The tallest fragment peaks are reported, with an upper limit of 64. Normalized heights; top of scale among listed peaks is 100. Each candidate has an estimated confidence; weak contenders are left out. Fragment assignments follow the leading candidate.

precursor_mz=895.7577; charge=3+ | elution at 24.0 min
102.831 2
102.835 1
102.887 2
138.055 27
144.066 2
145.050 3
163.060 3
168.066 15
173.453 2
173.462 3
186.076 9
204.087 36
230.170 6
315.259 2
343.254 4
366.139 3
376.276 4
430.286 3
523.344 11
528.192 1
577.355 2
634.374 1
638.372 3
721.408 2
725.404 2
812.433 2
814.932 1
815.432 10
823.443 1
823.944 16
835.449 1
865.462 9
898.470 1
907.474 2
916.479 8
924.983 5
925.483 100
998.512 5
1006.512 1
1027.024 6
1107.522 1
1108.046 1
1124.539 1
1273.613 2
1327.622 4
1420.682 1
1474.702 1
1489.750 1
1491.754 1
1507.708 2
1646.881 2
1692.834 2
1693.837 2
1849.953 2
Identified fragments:
* 925.483 = Y1++
* 204.087 = HexNAc
* 138.055 = HexNAc fragment
* 823.944 = Y0++
* 168.066 = HexNAc-2H2O
* 523.344 = y2+
* 186.076 = HexNAc-H2O
* 1027.024 = Y2++
* 230.170 = intact tag
* 998.512 = Y1+Fuc++
* 376.276 = y1+
* 343.254 = b1+
* 366.139 = HexHexNAc
* 638.372 = y3+
* 430.286 = b2+
* 144.066 = HexNAc fragment
* 577.355 = b3+
* 725.404 = y4+
* 1849.953 = Y1+
* 1646.881 = Y0+
* 812.433 = y5+
* 721.408 = b5+
* 315.259 = a1+
* 634.374 = b4+
* 1124.539 = b9+
* 528.192 = Hex2HexNAc
* 1108.046 = Y3++
* 1107.522 = b9-NH3+
* 835.449 = b6+
Suggested sequence: (+229.16)-LSFGSN(+1038.38)SSDFK(+229.16) [90%]
Formula: C108[13C]8H183N17[15N]2O52
Share of listed intensity explained: 79%
Backbone bonds with an ion: 10 of 10
Source protein: Beta-galactosidase-1-like protein (GLB1L, Q6UWU2)
Precursor neutral mass: 2684.251 Da
Order not fixed by the main ion series: none

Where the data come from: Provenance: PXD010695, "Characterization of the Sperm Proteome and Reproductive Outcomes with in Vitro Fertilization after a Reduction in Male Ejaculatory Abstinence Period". Sample organism: Homo sapiens. Recorded for this sample: material: sperm from semen; clinical group: normal. The digesting enzyme was trypsin. MS/MS on Orbitrap Fusion, fragmentation by HCD.